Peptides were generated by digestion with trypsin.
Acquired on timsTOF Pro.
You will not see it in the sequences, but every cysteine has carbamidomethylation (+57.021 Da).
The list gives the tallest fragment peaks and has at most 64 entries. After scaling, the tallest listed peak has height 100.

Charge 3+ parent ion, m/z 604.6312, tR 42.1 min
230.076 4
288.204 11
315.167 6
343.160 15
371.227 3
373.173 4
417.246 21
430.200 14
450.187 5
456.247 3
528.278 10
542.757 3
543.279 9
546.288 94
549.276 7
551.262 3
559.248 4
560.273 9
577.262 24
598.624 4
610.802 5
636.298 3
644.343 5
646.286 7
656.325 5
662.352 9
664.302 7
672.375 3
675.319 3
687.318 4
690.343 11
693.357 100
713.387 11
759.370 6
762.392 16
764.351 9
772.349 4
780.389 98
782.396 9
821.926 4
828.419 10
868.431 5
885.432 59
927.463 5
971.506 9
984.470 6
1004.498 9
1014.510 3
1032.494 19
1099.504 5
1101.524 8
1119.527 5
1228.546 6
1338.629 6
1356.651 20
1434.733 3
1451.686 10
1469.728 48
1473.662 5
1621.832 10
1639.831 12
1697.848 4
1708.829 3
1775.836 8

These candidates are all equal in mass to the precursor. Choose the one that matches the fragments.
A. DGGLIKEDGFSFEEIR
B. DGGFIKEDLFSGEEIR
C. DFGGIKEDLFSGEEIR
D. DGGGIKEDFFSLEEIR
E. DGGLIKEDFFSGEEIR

Choice A (DGGLIKEDGFSFEEIR).

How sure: firm, 99%
Fragment matches: 288.204: y(2) +IR | 417.246: y(3) +E | 546.288: y(4) +E | 693.357: y(5) +F | 780.389: y(6) +S | 927.463: y(7) +F | 984.470: y(8) +G | 1099.504: y(9) +D | 1228.546: y(10) +E | 1356.651: y(11) +K | 1469.728: y(12) +I | 1639.831: y(14) +GL | 230.076: b(3) +DGG | 343.160: b(4) +L | 456.247: b(5) +I | 713.387: b(7) +KE | 828.419: b(8) +D | 885.432: b(9) +G | 1032.494: b(10) +F | 1119.527: b(11) +S | 560.273: b(11)++ | 528.278: y(4)-H2O | 762.392: y(6)-H2O | 1338.629: y(11)-H2O | 1621.832: y(14)-H2O | 1101.524: b(11)-H2O | 551.262: b(11)-H2O++ | 315.167: a(4) | 598.624: parent-H2O+++ | 371.227: int. IKE | 373.173: int. KED